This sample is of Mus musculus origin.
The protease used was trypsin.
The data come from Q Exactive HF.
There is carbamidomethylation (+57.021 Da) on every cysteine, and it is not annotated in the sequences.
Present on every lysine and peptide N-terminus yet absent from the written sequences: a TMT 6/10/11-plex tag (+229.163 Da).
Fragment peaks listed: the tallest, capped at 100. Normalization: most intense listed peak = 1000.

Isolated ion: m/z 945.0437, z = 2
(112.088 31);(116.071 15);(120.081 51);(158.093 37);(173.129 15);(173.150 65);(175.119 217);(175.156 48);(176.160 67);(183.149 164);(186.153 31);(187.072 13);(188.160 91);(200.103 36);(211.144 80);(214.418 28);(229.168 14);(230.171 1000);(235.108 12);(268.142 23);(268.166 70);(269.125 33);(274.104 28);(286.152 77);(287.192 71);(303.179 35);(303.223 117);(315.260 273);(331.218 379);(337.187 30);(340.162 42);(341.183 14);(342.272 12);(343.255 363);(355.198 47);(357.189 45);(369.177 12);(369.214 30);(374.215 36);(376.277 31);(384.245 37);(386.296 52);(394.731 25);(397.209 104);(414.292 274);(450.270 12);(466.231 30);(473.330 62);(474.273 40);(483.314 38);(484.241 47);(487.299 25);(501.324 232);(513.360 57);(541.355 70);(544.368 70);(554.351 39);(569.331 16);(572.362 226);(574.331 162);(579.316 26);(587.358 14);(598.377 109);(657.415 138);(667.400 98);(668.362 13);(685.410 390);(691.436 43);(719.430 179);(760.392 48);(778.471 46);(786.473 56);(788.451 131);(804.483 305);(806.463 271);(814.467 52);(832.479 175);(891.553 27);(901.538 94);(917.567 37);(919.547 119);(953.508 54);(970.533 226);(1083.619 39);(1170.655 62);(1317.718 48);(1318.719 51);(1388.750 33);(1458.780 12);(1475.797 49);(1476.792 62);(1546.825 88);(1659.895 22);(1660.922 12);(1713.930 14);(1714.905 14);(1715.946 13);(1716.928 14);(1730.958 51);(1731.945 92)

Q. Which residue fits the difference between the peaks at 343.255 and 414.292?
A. Measured gap 71.037 versus residue mass 71.037: a match to alanine (A).

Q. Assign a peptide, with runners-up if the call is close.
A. LASAFSLPIGESLAQR - secure, 99%

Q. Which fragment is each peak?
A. imm. R-NH3 (112.088); imm. F (120.081); y1-NH3 (158.093); y1 (175.119); int LP-CO (183.149); int GE (187.072); int AQ (200.103); int LP (211.144); whole tag (230.171); int FS (235.108); int PIG (268.166); int GES (274.104); y2-NH3 (286.152); y2 (303.179); a1 (315.260); b1 (343.255); y3-NH3 (357.189); y3 (374.215); a2 (386.296); int PIGE (397.209); b2 (414.292); a3 (473.330); b3-H2O (483.314); int PIGES (484.241); y4 (487.299); b3 (501.324); a4 (544.368); b4-H2O (554.351); b4 (572.362); y5 (574.331); a5 (691.436); b5 (719.430); y7 (760.392); a6 (778.471); b6-H2O (788.451); b6 (806.463); a7 (891.553); b7-H2O (901.538); b7 (919.547); y9-NH3 (953.508); y9 (970.533); y10 (1083.619); y11 (1170.655); y12 (1317.718); y12+i (1318.719); y13 (1388.750); y14 (1475.797); y14+i (1476.792); y15 (1546.825)

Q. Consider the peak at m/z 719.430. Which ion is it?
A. You are looking at b5 at m/z 719.430, which corresponds to the first 5 residues (LASAF), charge 1+.

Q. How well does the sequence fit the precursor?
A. Calculated m/z 945.0383 implies an error of +5.7 ppm.

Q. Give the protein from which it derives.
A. Small ribosomal subunit protein mS39 (Ptcd3, Q14C51), residues 633 to 648.

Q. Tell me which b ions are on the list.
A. b1, b2, b3, b4, b5, b6 and b7.